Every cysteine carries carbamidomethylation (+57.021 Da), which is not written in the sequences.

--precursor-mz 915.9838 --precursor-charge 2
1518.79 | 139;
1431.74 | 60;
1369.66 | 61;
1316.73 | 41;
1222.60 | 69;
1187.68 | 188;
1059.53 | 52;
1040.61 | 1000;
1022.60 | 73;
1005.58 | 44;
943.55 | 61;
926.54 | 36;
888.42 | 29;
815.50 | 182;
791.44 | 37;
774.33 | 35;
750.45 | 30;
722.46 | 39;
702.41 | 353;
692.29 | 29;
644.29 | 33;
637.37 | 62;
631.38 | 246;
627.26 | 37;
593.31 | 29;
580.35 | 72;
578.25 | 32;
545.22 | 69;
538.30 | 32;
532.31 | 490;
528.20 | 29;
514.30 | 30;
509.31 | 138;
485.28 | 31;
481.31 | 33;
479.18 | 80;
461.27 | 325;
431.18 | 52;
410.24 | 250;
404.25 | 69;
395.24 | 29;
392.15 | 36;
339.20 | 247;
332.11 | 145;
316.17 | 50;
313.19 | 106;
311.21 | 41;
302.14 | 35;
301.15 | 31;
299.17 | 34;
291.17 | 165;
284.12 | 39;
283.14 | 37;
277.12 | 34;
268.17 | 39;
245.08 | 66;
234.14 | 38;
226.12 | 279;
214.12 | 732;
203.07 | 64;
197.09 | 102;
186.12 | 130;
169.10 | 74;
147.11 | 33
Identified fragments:
y(1)	147.11
y(2)	234.14
y(3)	291.17
y(4)	404.25
y(5)	461.27
y(6)	532.31
y(7)	631.38
y(8)	702.41
y(9)	815.50
y(10)	943.55
y(11)	1040.61
y(12)	1187.68
y(13)	1316.73
y(14)	1431.74
y(15)	1518.79
b(2)	214.12
b(3)	313.19
b(6)	644.29
b(8)	888.42
y(6)-H2O	514.30
y(10)-NH3	926.54
y(11)-H2O	1022.60
b(2)-NH3	197.09
b(6)-NH3	627.26
b(7)-NH3	774.33
a(2)	186.12
int. SD	203.07
int. PQ	226.12
int. DE	245.08
int. EF	277.12
int. NVS-H2O	283.14
int. VSD-H2O	284.12
int. AVAG	299.17
int. NVS	301.15
int. VSD	302.14
int. SDE	332.11
int. PQI	339.20
int. DEF	392.15
int. PQIA	410.24
int. VSDE	431.18
int. SDEF	479.18
int. PQIAV	509.31
int. PQIAVA	580.35
Ranked matches:
  VNVSDEFPQIAVAGLGSK | almost certain, 99%
PTMs: none | Chemical formula: C81H131N21O27

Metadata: Conditions of this sample: organism: Cuerna striata; material: spermatostyles (pooled from several males); extract: SDS-PAGE gel slice, in-gel tryptic digest; fraction: gel slice 4. Digestion enzyme: trypsin. Source instrument: Orbitrap Fusion Lumos.